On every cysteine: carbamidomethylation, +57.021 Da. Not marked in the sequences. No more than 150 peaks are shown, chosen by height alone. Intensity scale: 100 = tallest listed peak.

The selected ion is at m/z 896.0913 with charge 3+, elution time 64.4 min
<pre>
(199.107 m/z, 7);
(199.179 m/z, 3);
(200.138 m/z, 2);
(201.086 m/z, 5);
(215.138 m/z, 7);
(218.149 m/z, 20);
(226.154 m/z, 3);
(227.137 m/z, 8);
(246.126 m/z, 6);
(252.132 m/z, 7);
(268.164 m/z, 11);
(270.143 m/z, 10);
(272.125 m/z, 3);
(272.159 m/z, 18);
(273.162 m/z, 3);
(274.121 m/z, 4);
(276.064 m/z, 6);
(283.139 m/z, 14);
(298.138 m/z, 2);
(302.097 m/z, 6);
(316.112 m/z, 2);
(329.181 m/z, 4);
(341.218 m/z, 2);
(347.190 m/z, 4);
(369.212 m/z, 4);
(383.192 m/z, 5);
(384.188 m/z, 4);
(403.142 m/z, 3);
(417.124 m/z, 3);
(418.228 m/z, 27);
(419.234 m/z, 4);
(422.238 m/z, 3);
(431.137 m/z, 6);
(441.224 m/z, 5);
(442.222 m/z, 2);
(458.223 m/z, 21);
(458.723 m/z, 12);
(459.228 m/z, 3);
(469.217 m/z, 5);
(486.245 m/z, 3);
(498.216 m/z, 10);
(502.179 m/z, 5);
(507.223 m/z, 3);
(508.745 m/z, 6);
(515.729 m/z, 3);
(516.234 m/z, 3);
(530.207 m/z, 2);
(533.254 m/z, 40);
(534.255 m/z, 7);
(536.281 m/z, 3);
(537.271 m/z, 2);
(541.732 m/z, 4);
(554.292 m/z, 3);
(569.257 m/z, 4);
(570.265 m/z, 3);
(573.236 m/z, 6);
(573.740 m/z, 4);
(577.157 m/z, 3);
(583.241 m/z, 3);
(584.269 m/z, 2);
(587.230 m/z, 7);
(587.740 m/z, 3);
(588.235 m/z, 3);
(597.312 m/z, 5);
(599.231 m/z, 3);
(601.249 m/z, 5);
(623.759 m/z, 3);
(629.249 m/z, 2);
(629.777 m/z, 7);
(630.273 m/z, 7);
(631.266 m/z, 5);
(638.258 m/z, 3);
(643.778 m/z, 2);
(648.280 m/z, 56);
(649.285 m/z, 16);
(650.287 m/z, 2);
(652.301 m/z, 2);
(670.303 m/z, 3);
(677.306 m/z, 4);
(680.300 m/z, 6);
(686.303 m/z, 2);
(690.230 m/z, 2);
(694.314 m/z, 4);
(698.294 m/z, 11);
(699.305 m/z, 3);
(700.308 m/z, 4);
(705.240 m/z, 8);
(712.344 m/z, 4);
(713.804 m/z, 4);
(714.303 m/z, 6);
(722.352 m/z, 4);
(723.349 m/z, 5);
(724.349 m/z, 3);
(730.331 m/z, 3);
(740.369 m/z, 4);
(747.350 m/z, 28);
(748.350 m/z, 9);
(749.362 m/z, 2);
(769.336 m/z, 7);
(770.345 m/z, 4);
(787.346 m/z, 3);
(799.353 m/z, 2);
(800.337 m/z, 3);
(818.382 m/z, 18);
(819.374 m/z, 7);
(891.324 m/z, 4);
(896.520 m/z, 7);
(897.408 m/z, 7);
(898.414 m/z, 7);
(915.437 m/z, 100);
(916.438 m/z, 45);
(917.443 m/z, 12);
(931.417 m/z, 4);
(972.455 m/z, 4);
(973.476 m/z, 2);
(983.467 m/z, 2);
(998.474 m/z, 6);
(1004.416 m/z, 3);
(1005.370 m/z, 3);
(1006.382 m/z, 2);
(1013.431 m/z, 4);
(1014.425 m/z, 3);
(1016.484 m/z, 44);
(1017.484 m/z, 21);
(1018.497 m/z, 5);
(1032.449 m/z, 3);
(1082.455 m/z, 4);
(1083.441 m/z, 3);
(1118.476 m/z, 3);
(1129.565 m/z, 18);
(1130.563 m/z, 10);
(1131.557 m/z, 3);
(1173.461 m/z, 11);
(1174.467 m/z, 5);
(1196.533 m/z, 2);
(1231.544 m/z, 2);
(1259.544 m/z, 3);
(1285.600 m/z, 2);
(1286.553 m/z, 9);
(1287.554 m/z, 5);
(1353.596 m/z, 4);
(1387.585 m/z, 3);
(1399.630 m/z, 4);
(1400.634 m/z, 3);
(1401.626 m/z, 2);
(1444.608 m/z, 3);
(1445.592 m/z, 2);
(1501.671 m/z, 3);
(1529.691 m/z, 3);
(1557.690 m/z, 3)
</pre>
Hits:
1. VATPANWKDGEDCIITPAVN[Deamidated]DAEAK	confident
Modified residues: deamidation on N20
Chemical formula: C115H180N30O42S
Calculated monoisotopic mass: 2685.2592 Da
Precursor error: -2.7 ppm
Share of listed intensity explained: 69%
Backbone bonds with an ion: 15 of 24
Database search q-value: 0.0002
From protein: Peroxiredoxin (bcp3, A0A0K2GCR5)
Location: 165-189
Residues whose order the peaks leave open: V1-T3, A5-N6, K8-C13, A24-K25
Fragment assignments: 218.149 [y2] | 347.190 [y3] | 418.228 [y4] | 533.254 [y5] | 648.280 [y6] | 747.350 [y7] | 818.382 [y8] | 915.437 [y9] | 458.223 [y9^2] | 1016.484 [y10] | 508.745 [y10^2] | 1129.565 [y11] | 272.159 [b3] | 369.212 [b4] | 554.292 [b6] | 740.369 [b7] | 1444.608 [b13] | 1557.690 [b14] | 200.138 [y2-H2O] | 329.181 [y3-H2O] | 630.273 [y6-H2O] | 998.474 [y10-H2O] | 422.238 [b5-H2O] | 536.281 [b6-H2O] | 722.352 [b7-H2O] | 723.349 [b7-NH3] | 713.804 [b13-H2O^2] | 341.218 [a4] | 1529.691 [a14] | 199.107 [internal-TP] | 201.086 [internal-AE] | 215.138 [internal-IT] | 246.126 [internal-CI-CO] | 252.132 [internal-ATP-H2O] | 268.164 [internal-PAV] | 270.143 [internal-ATP] | 272.125 [internal-AEA] | 274.121 [internal-CI] | 276.064 [internal-DC] | 283.139 [internal-PAN] | 302.097 [internal-DGE] | 316.112 [internal-DAE] | 383.192 [internal-PAVN[Deamidated]] | 384.188 [internal-TPAN] | 417.124 [internal-DGED] | 431.137 [internal-N[Deamidated]DAE] | 469.217 [internal-PANW] | 498.216 [internal-PAVN[Deamidated]D] | 569.257 [internal-PAVN[Deamidated]DA] | 597.312 [internal-PANWK] | 273.162 [b3 iso1] | 419.234 [y4 iso1] | 458.723 [y9^2 iso1] | 459.228 [y9^2 iso2] | 534.255 [y5 iso1] | 570.265 [internal-PAVN[Deamidated]DA iso1] | 649.285 [y6 iso1] | 650.287 [y6 iso2] | 714.303 [b13-H2O^2 iso1] | 724.349 [b7-NH3 iso1] | 748.350 [y7 iso1] | 916.438 [y9 iso1] | 917.443 [y9 iso2] | 1017.484 [y10 iso1] | 1130.563 [y11 iso1] | 1131.557 [y11 iso2]

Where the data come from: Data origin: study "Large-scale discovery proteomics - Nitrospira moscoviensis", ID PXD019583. The sample comes from Nitrospira moscoviensis. Experimental condition: run type: fraction series; strain: M-1; genome: NZ_CP011801.1; material: cells; medium: NOB mineral salts medium with nitrite; setting: membrane bioreactor, steady state; extract: soluble protein fraction, high pH reversed-phase fractionated; fraction: high pH fraction 3. The proteins were cleaved with trypsin. Instrument for these spectra: Q Exactive.